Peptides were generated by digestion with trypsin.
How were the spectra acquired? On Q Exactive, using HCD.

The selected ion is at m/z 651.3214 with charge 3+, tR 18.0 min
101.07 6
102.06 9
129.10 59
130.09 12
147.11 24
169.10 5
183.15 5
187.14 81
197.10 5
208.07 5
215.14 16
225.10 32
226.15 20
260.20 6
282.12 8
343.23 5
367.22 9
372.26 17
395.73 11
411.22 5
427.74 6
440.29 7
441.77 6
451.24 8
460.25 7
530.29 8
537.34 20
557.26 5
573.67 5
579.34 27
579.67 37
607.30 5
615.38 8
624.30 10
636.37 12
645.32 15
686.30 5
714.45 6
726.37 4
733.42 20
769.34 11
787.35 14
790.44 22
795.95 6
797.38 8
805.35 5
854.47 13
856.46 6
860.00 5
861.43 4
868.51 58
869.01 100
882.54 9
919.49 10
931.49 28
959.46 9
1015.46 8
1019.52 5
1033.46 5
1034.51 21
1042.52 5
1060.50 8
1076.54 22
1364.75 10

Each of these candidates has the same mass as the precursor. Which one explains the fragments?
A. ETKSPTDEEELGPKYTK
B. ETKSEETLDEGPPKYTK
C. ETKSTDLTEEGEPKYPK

Choice B (ETKSEETLDEGPPKYTK). Matches among the b and y ions: 5 for A, 14 for B and 4 for C.

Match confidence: 99%
Annotated peaks:
| m/z | ion |
|---|---|
| 129.10 | y1-H2O |
| 147.11 | y1 |
| 790.44 | y7 |
| 1034.51 | y9 |
| 733.42 | y6 |
| 645.32 | precursor-H2O^3+ |
| 787.35 | b7-H2O |
| 636.37 | y5 |
| 130.09 | y1-NH3 |
| 395.73 | y7^2+ |
| 919.49 | y8 |
| 102.06 | a1 |
| 367.22 | y6^2+ |
| 797.38 | y14^2+ |
| 1015.46 | b9-H2O |
| 451.24 | y8-H2O^2+ |
| 460.25 | y8^2+ |
| 1033.46 | b9 |
| 686.30 | b6-H2O |
| 805.35 | b7 |
| 411.22 | y3 |
| 557.26 | b5-H2O |
| 861.43 | y15^2+ |
Likely interfering peptide: SHGYMSTPPPVK/2 at m/z 650.82, with b2 225.10, b3 282.12, y3 343.23, y4 440.29, y5 537.34, y8 856.46, y9 1019.52, y10 1076.54